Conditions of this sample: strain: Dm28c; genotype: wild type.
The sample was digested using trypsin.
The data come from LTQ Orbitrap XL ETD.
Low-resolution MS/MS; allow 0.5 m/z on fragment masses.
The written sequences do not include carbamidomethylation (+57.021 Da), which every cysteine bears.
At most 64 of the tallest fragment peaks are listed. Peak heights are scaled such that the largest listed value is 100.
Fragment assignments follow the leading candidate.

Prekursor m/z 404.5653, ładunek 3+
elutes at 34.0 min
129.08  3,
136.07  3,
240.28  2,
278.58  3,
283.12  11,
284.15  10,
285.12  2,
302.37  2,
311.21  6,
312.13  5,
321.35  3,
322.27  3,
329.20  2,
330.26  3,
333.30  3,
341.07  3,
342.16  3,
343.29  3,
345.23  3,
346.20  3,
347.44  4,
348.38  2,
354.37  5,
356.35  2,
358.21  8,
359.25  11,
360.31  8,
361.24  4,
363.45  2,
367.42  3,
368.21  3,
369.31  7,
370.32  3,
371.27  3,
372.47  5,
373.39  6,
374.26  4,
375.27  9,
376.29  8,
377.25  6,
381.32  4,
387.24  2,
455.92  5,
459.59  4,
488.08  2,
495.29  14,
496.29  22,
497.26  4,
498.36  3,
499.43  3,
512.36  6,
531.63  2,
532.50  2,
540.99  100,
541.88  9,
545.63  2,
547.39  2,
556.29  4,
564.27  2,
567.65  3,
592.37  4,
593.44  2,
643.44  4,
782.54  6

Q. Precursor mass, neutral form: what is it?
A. Take the m/z, subtract 1.00728, multiply what remains by 3, and you get 1210.674 Da.

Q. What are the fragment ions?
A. {"345.23": "y3", "556.29": "y5", "782.54": "y7", "540.99": "y10^2"}

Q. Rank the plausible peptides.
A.
1. MGLKPEPNVVK, confident

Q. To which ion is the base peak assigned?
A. The peak at m/z 540.99 is y10^2: the last 10 residues (GLKPEPNVVK), charge 2+.

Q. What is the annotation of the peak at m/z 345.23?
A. m/z 345.23 represents y3, namely the last 3 residues (VVK), charge 1+.